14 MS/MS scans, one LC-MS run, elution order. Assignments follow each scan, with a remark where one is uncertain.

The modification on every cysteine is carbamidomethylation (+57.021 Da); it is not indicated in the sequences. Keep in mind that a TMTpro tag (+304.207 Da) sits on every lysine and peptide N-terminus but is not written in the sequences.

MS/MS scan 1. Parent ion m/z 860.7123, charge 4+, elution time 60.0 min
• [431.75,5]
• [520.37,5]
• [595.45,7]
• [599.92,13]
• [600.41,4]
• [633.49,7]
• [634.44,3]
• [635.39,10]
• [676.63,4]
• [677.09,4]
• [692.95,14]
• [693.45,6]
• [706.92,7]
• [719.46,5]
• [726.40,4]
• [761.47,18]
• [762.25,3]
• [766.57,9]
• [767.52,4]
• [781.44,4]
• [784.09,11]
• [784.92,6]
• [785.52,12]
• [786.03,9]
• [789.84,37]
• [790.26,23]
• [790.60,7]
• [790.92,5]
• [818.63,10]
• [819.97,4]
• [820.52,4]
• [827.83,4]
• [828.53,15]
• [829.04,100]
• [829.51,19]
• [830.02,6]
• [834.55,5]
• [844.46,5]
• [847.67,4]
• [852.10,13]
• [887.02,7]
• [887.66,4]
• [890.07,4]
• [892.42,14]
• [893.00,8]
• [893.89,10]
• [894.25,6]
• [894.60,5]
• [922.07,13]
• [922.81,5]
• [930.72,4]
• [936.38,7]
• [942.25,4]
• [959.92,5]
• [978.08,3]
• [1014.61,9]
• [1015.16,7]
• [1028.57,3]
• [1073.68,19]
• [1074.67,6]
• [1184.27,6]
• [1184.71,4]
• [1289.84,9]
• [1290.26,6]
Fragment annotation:
y11^2: 829.04
y17^3: 789.84
b7: 1073.68
b4: 761.47
b13^2: 892.42
y8^2: 692.95
y6^2: 599.92
y12^2: 922.07
y10^2: 785.52
y20^3: 893.89
y7^2: 635.39
y19^2: 1289.84
y5: 766.57
y14^2: 1014.61
b3: 633.49
y3: 595.45
b7 13C: 1074.67
y17^2: 1184.27
b2: 520.37
y5 13C: 767.52
b3 13C: 634.44
b16^2: 1028.57
Sequence: SQIQTPNPNQGQWSGQN[Deamidated]AKGNSGK (favoured); or SQIQTPNPNQGQWSGQNAKGN[Deamidated]SGK (outside chance)

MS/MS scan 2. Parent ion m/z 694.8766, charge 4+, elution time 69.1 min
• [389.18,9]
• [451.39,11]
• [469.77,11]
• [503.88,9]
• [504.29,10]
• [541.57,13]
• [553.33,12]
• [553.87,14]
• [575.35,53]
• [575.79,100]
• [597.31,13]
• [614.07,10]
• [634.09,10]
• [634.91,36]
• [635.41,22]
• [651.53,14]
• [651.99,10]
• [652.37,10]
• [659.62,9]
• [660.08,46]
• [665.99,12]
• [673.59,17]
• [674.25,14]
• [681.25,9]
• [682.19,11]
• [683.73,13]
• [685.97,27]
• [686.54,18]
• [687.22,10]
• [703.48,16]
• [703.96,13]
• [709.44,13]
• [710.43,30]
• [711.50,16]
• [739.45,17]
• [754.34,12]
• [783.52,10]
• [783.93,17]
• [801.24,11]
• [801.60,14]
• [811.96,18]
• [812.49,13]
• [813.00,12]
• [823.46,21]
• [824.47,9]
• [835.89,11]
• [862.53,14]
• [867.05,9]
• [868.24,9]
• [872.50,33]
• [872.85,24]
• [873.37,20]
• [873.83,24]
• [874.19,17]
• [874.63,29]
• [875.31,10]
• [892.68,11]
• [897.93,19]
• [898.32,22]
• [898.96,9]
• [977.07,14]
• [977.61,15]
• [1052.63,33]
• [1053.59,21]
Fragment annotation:
y13^3: 575.79
y9^2: 634.91
b6: 1052.63
b3: 710.43
b9^2: 685.97
b4: 823.46
b6 13C: 1053.59
y12^2: 811.96
y10^2: 703.48
b3 13C: 711.50
y3: 651.53
y13^2: 862.53
y15^2: 977.07
b2: 597.31
b10^2: 754.34
y1: 451.39
b11^2: 835.89
y11^2: 783.52
b4 13C: 824.47
Sequence: EYILNDTGCHYVGAARSIK at M+1 (secure)

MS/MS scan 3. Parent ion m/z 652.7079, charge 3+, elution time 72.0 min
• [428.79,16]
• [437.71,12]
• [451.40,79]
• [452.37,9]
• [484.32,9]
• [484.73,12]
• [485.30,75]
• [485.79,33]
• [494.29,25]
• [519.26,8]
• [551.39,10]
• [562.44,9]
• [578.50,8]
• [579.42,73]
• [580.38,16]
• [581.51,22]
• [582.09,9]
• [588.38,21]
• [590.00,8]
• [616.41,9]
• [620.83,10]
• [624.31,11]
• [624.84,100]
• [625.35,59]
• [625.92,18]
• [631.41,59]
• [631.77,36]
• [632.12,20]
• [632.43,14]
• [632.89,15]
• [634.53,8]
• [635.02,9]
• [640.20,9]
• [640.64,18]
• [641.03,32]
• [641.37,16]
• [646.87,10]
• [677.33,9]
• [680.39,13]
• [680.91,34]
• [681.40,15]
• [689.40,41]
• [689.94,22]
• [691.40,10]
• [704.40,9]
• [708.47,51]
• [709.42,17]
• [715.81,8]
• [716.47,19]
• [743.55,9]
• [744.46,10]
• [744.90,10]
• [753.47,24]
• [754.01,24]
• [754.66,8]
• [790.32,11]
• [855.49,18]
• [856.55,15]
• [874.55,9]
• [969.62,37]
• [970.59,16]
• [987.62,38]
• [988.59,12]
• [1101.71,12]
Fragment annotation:
b9^2: 624.84
y1: 451.40
b7-18^2 or y5^2: 485.30
y2: 579.42
y3: 708.47
b10^2: 689.40
b7: 987.62
y5: 969.62
b7^2: 494.29
b11^2: 753.47
b3: 588.38
b4: 716.47
y4: 855.49
y3 13C: 709.42
y5 13C: 970.59
y2 13C: 580.38
b7 13C: 988.59
b6^2: 437.71
b8: 1101.71
precursor-18^3: 646.87
b8^2: 551.39
y8^2: 620.83
y3-17: 691.40
y2-17: 562.44
b6: 874.55
y1 13C: 452.37
Sequence: SPVQGTINFEQK (secure)

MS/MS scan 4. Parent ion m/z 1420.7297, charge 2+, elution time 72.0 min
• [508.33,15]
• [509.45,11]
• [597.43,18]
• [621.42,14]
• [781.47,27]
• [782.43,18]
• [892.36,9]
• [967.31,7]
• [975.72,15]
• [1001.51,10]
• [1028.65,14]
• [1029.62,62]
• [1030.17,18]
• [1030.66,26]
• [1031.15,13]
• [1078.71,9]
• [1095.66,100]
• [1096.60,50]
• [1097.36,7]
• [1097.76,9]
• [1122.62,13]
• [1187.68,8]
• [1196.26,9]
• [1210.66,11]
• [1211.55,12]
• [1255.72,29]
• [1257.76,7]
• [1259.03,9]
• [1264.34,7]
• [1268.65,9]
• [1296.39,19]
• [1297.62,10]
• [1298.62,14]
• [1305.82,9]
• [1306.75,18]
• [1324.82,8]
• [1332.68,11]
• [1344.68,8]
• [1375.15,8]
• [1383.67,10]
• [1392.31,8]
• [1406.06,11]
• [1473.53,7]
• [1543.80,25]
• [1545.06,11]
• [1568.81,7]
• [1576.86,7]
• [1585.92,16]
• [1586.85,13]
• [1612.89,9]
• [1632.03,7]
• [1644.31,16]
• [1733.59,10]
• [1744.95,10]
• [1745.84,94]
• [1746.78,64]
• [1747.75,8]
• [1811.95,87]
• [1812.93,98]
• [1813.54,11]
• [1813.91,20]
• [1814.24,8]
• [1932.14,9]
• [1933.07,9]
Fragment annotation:
y6: 1095.66
y12 13C: 1812.93
b9: 1745.84
y12: 1811.95
b9 13C: 1746.78
b3: 1029.62
y6 13C: 1096.60
b5: 1255.72
y4: 781.47
b7: 1543.80
b2: 597.43
y2: 508.33
y3: 621.42
y13^2: 1122.62
y7: 1210.66
y8: 1297.62
a3: 1001.51
b8-18: 1612.89
y10-17: 1568.81
Sequence: YEKPQ[Deamidated]CQSDWQCLGK (probable); or YEKPQCQ[Deamidated]SDWQCLGK (outside chance)

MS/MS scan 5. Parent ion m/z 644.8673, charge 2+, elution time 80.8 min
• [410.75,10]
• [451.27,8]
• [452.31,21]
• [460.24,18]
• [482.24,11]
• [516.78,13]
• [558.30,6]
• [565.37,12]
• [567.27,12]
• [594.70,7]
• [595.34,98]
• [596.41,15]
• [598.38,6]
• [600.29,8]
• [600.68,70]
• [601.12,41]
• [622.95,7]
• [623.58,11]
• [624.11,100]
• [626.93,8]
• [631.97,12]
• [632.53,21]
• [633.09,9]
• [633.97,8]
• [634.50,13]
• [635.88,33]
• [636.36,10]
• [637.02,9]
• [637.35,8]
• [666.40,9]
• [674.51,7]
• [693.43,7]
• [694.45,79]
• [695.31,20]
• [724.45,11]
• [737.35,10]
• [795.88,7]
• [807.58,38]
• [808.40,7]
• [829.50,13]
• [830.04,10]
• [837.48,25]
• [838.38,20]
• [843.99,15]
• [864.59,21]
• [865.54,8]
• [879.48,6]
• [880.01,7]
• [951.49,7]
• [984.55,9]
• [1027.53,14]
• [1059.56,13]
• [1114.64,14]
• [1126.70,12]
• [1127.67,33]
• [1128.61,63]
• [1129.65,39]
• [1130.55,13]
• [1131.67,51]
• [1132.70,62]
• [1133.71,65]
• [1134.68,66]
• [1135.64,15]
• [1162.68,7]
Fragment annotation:
y5: 595.34
b3: 694.45
b4: 807.58
precursor-18^2: 635.88
y7: 837.48
b1: 452.31
b5: 864.59
b3 13C: 695.31
y5 13C: 596.41
b6: 1027.53
b7: 1114.64
b2: 565.37
y6: 724.45
y4: 482.24
a3: 666.40
b5 13C: 865.54
b4 13C: 808.40
Sequence: FLEIGYSR (secure)

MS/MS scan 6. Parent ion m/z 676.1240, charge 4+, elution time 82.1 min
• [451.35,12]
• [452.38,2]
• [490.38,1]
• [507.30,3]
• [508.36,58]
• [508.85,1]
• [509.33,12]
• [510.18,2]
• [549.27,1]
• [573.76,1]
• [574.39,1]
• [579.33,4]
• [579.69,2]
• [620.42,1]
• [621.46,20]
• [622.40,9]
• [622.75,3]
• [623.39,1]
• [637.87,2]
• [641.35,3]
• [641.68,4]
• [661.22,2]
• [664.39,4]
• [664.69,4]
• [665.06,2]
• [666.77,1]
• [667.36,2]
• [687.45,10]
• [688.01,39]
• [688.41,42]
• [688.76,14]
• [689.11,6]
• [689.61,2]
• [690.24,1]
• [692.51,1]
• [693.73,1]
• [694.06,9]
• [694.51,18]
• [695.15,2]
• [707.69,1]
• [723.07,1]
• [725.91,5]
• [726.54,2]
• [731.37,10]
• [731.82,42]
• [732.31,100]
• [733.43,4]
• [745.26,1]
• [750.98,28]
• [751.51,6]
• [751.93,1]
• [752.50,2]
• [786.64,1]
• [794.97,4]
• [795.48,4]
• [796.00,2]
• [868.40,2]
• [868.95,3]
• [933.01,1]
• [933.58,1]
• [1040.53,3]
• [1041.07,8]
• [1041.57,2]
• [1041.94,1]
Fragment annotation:
y15^3: 732.31
y2: 508.36
y3: 621.46
y1: 451.35
b8^2: 731.37
b7^2: 687.45
y3 13C: 622.40
y10^2: 664.69
b9^2: 794.97
b14^2: 1040.53
b2: 507.30
b6^2: 637.87
y1 13C: 452.38
Sequence: DSGKDYVSQFEGSALGK at M+1 (secure)

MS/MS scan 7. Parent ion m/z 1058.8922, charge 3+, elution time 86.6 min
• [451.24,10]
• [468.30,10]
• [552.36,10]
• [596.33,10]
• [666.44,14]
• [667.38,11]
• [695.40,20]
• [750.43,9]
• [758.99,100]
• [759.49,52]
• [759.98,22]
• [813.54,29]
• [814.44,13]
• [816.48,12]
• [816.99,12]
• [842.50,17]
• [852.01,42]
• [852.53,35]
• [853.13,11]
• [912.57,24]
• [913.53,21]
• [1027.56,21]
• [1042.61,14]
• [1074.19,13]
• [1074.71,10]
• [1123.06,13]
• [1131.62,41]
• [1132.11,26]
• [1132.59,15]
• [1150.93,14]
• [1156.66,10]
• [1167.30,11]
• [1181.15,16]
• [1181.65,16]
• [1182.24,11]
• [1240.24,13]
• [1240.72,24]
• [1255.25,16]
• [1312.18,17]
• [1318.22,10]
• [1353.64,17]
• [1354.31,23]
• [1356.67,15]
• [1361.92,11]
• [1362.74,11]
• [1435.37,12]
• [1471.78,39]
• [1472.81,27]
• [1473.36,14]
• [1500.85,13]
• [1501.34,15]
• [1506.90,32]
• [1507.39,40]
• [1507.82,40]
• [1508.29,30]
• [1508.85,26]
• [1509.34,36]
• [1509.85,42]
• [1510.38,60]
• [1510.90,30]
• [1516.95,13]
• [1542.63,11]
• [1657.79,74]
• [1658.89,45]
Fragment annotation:
y8^2: 758.99
b13: 1657.79
b13 13C: 1658.89
y10^2: 852.01
b11: 1471.78
y4: 813.54
b11 13C: 1472.81
y5: 912.57
y6: 1027.56
b4: 695.40
b5: 842.50
b17^2: 1181.15
b10: 1356.67
b7: 1042.61
y3: 666.44
b15^2: 1074.19
y17^2: 1240.24
y8: 1516.95
y4 13C: 814.44
y9^2: 816.48
b12: 1542.63
y2: 552.36
y1: 451.24
y19^2: 1318.22
b3: 596.33
b1: 468.30
b8: 1156.66
Sequence: YAGVFAENAEDADGKDVFNTK at M+1 (favoured); or YAGVFAEN[Deamidated]AEDADGKDVFNTK (outside chance)

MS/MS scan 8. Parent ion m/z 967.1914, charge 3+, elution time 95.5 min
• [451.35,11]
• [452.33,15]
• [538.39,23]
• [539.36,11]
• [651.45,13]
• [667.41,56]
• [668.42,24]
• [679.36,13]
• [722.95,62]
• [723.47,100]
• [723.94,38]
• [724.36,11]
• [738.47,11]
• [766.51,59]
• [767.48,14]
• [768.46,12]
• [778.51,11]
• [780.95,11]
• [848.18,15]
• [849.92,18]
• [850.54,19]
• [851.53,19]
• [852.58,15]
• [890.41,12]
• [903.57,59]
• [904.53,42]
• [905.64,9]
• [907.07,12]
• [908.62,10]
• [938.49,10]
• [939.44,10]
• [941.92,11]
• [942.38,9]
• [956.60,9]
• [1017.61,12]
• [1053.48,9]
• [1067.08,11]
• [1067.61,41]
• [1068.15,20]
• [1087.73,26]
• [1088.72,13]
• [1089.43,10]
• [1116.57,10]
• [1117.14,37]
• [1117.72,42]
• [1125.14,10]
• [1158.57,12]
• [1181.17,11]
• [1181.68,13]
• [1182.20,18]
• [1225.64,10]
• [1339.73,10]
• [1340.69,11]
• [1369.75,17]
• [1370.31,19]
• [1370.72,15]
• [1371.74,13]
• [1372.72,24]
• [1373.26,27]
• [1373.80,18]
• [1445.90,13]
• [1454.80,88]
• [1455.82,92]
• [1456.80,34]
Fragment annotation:
b11 13C: 1455.82
b11: 1454.80
y10^2: 722.95
y5: 903.57
y4: 766.51
y3: 667.41
y5 13C: 904.53
y7: 1087.73
y3 13C: 668.42
y2: 538.39
b13^2: 849.92
y5^2: 452.33
y4 13C: 767.48
b3: 651.45
y7 13C: 1088.72
y1: 451.35
b4: 738.47
b17^2: 1067.08
b15^2: 941.92
b19^2: 1181.17
y2 13C: 539.36
b6: 938.49
b10: 1339.73
b18^2: 1116.57
Sequence: AQFSISNSAEDPFIAIHVESK at M+1 (outside chance); or AQFSISN[Deamidated]SAEDPFIAIHVESK (outside chance)

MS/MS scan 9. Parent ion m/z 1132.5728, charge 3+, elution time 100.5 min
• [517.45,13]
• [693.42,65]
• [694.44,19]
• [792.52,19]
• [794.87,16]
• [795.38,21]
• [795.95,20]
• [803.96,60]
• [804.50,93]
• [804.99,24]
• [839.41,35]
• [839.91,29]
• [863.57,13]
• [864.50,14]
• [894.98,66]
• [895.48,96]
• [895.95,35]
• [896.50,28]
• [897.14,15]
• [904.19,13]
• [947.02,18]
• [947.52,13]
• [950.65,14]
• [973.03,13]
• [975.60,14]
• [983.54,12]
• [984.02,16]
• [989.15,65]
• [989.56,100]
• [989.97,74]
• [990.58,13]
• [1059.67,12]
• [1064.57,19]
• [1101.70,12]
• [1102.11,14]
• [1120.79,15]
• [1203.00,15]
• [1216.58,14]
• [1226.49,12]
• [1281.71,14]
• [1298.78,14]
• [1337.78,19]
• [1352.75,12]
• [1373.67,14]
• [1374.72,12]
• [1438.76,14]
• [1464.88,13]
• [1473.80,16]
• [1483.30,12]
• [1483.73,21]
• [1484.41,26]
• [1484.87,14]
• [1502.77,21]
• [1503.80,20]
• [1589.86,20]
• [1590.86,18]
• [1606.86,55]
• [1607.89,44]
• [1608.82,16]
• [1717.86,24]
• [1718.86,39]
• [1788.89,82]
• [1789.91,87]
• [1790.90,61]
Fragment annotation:
b13^2: 895.48
b5: 804.50
y3: 693.42
y13^2: 803.96
y13: 1606.86
y13 13C: 1607.89
b12: 1718.86
y14^2: 839.41
b10: 1502.77
b11 or y13-17: 1589.86
b10 13C: 1503.80
y10: 1337.78
y4: 792.52
y3 13C: 694.44
y7: 1064.57
b9: 1373.67
b18^2: 1102.11
y20^2: 1216.58
y6: 950.65
y11: 1438.76
y5: 863.57
y15^2: 904.19
b2: 517.45
y16^2: 947.52
b9 13C: 1374.72
Sequence: LVSVTCDFFESQ[Deamidated]APATGSENSAVNQK (favoured); or LVSVTCDFFESQAPATGSENSAVNQK at M+1 (outside chance)

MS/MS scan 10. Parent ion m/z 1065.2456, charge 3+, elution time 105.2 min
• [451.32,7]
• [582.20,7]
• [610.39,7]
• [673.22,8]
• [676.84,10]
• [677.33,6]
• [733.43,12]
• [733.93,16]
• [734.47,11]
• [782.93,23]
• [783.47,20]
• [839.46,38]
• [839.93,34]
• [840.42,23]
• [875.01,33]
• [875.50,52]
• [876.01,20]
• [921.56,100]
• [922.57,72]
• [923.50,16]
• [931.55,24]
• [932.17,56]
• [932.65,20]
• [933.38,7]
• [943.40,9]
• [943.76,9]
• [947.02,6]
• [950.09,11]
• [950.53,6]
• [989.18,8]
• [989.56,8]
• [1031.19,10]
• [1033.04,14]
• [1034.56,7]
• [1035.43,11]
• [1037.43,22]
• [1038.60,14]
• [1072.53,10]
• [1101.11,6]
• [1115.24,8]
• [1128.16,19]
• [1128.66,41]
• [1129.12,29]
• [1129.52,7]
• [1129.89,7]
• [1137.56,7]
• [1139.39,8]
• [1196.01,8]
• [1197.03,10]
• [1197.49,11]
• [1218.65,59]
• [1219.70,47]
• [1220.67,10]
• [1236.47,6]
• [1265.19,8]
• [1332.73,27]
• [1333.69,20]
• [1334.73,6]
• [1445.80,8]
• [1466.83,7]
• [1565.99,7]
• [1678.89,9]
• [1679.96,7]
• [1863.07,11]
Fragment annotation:
y5 or y14^2: 921.56
y8: 1218.65
y8 13C: 1219.70
b13^2: 839.46
b14^2: 875.01
y9: 1332.73
b15^2: 931.55
b12^2: 782.93
b17^2: 1037.43
y9 13C: 1333.69
b19-18^2: 1128.16
b11^2: 733.43
y15^2: 950.09
b10^2: 676.84
b6-17: 943.40
y10: 1445.80
a7: 989.56
y6: 1034.56
y1: 451.32
b19^2: 1137.56
y3-18: 677.33
Sequence: VTLNNNGYDGIVIAINPSIPEDEK (probable)

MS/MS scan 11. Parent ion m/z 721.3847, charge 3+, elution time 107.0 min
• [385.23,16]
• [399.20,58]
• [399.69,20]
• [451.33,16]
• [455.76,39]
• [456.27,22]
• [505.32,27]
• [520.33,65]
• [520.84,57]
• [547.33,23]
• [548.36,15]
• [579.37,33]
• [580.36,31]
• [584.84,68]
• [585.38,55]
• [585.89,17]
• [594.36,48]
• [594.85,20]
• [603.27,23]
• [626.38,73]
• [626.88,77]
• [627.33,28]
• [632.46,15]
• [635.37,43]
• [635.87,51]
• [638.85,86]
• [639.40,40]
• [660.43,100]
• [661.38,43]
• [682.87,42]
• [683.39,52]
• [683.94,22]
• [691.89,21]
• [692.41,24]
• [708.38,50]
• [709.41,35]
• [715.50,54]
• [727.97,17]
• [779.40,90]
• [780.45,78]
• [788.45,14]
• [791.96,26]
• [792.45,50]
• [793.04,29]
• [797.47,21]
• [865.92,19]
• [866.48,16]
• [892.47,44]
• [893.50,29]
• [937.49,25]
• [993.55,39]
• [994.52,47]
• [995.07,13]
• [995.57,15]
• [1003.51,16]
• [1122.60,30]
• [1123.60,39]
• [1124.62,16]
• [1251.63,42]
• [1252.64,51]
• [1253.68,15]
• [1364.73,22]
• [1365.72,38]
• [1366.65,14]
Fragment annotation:
y6: 779.40
y10^2: 626.38
a3: 520.33
b7^2: 520.84
b8^2: 585.38
precursor-18^3: 715.50
b9^2: 635.87
b12^2: 792.45
y5: 708.38
b15^2: 994.52
y7: 892.47
y10: 1251.63
y11^2: 682.87
y8: 993.55
y4: 579.37
y9: 1122.60
b10^2: 692.41
b6^2: 456.27
y11: 1364.73
b5^2: 399.69
b13^2 or y14^2: 865.92
b11^2: 727.97
Sequence: GAN[Deamidated]LHLEETLAEFWAR (uncertain); or GANLHLEETLAEFWAR at M+1 (uncertain)

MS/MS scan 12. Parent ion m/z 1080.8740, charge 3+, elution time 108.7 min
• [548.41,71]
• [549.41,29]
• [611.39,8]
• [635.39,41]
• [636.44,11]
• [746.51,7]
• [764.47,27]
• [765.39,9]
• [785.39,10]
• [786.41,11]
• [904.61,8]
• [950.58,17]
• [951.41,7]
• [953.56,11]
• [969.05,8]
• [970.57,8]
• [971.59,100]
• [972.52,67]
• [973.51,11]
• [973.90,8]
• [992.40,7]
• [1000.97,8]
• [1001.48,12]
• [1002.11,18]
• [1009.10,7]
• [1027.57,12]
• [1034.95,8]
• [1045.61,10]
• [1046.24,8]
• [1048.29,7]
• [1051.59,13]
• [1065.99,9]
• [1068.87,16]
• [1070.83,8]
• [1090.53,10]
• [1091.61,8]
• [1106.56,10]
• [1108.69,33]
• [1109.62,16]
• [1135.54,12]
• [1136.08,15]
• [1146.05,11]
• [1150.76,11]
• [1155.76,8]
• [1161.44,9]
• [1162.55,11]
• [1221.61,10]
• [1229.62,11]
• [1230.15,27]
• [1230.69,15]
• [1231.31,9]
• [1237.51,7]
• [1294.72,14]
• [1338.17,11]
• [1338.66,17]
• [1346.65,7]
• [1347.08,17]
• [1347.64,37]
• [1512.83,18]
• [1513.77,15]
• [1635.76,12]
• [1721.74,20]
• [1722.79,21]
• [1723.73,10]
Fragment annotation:
b6: 971.59
y2: 548.41
b6 13C: 972.52
y3: 635.39
y7: 1108.69
y2 13C: 549.41
y4: 764.47
b11: 1512.83
b22^2: 1347.08
y5: 950.58
y7 13C: 1109.62
b11 13C: 1513.77
b9-18: 1294.72
y6: 1051.59
y18^2: 1135.54
y3 13C: 636.44
b20-18^2: 1229.62
b6-18: 953.56
b4: 785.39
y8: 1221.61
y7-18: 1090.53
y4 13C: 765.39
b16-18^2: 1000.97
y8^2: 611.39
y5 13C: 951.41
y4-18: 746.51
Sequence: EGFFSVPEDTVSSCTALGTWESPK at M+1 (probable)

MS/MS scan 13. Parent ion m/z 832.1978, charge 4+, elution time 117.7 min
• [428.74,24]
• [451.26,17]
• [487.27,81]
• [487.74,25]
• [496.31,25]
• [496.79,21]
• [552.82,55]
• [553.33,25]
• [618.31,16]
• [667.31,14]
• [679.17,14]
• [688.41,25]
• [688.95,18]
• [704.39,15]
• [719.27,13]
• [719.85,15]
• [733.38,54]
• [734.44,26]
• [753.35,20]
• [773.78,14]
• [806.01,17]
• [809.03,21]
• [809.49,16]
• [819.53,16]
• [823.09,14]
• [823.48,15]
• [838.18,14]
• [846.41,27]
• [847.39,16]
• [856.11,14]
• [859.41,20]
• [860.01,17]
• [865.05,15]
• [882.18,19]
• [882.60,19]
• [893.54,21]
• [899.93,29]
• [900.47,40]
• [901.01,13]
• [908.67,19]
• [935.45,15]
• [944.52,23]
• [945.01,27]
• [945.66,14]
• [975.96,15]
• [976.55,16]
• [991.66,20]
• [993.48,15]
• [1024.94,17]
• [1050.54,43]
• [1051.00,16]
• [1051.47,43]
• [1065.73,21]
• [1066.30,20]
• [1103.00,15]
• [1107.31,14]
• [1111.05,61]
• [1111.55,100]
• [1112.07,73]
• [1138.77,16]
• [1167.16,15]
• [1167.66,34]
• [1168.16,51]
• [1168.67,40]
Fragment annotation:
y21^2: 1111.55
y6: 733.38
y9: 1050.54
y22^2: 1167.66
y7: 846.41
y6 13C: 734.44
b16^2: 944.52
b7: 991.66
b14^2: 859.41
y5: 618.31
y7 13C: 847.39
b4: 704.39
y8: 993.48
Sequence: LQGTTSVLGDVQLTVASSNVGFIDTDQVR at M+1 (favoured); or LQGTTSVLGDVQLTVASSN[Deamidated]VGFIDTDQVR (outside chance); or LQGTTSVLGDVQ[Deamidated]LTVASSNVGFIDTDQVR (outside chance)

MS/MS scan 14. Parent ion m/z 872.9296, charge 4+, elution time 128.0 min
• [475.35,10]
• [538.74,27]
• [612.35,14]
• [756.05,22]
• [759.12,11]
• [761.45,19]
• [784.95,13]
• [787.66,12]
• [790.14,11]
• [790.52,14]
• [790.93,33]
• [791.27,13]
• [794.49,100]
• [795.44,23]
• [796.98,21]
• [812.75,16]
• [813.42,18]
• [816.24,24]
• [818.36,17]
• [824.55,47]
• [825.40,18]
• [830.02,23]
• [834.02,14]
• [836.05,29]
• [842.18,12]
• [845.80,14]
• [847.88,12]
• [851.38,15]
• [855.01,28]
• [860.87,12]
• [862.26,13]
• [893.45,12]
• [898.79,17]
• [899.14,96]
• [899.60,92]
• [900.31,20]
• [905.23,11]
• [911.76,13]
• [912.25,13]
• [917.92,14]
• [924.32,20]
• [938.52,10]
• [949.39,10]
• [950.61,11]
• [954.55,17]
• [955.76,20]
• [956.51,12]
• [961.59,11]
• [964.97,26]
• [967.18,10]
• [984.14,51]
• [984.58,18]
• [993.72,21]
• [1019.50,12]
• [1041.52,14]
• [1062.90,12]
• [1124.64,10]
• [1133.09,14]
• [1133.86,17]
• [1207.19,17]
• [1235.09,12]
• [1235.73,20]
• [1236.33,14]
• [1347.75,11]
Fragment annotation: nothing assigned
Sequence: not identified

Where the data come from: Origin (species): Macaca mulatta. Adult male rhesus macaques consumed daily THC edibles with stepwise dose increases, then stopped THC; each animal served as its own control. Seminal fluid was sampled before THC, at moderate and heavy THC doses, and after discontinuation, and compared by TMT quantitative proteomics. The sample: run type: fraction series; material: seminal fluid; mixed conditions: pre-THC, moderate THC, heavy THC and post-discontinuation samples plus pooled reference. Cleavage enzyme: trypsin. Instrument = Orbitrap Fusion. The fragment scans are low resolution (about ±0.5 m/z).